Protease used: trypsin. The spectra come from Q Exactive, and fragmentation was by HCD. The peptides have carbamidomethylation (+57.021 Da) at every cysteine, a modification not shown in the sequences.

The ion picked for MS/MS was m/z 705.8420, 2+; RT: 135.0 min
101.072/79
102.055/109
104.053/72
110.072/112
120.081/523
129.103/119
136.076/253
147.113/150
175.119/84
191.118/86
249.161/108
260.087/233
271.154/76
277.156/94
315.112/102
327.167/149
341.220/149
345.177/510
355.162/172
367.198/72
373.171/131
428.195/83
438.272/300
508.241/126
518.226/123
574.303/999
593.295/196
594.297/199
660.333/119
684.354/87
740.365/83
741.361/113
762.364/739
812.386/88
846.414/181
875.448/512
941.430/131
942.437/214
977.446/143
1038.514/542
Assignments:
- y1 +K, 147.113
- y5, 574.303
- y7 +GM, 762.364
- y8 +L, 875.448
- y9 +Y, 1038.514
- b3 +SN(deam)G, 260.087
- b4 +I, 373.171
- y1-18, 129.103
- b4-18, 355.162
- b5-18, 518.226
- a4, 345.177
- int(IY-28), 249.161
- int(IY), 277.156
- int(PGC), 315.112
- int(PGCL), 428.195
- immonium M, 104.053
- immonium Y, 136.076
Sequence: SN(deam)GIYLGMPGCLK 98%
Monoisotopic mass: 1409.6683 Da; Mass error: +0.8 ppm; Explained intensity: 59%; Protein's organism: Gallus gallus; Observed mass: 1409.669 Da; Order taken from the database: S1-G3, G7-M8, P9-L12